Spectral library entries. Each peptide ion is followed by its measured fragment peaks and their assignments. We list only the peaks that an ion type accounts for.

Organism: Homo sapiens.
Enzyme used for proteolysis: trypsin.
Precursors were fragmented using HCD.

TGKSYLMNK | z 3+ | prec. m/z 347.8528
129.103,100 y1-H2O|130.087,15 y1-NH3|131.082,6 y2++|136.076,9 Y immonium|147.113,21 y1|159.077,6 b2|244.130,10 y2-NH3|261.156,22 y2
392.197,39 y3|470.751,9 y8++|505.283,11 y4|519.257,11 b5-H2O|537.267,10 b5|755.379,14 y6
Reliability: 99%